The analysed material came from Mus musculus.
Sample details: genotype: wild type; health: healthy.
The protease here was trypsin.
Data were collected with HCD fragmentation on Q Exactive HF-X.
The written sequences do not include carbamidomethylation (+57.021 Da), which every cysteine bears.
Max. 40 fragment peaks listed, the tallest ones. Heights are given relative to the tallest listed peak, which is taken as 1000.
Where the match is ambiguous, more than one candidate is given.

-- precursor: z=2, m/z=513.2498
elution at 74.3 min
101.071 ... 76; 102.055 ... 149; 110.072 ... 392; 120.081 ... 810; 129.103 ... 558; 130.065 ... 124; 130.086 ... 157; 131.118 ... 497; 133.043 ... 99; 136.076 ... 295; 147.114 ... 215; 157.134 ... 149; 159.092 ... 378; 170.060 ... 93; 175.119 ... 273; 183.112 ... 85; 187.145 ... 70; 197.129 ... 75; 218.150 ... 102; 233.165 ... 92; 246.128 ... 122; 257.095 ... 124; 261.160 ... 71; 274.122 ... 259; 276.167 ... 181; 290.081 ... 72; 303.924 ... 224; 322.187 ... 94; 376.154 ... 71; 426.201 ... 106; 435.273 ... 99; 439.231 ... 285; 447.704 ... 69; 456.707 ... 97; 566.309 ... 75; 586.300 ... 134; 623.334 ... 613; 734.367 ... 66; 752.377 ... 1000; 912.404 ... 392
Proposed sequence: LCEGMLFR
Conf.: confident
Modifications: only the fixed ones | Formula: C44H72N12O12S2 | Mass error: +1.6 ppm | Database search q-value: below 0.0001 | Precursor neutral mass: 1024.485 Da
Assigned peaks: {"102.055": "immonium E", "120.081": "immonium F", "133.043": "immonium C(cam)", "175.119": "y1", "233.165": "internal-LF-CO", "246.128": "a2", "261.160": "internal-LF", "274.122": "b2", "290.081": "internal-CE", "322.187": "y2", "435.273": "y3", "447.704": "y7-H2O 2+", "456.707": "y7 2+", "566.309": "y4", "623.334": "y5", "734.367": "y6-H2O", "752.377": "y6", "912.404": "y7"}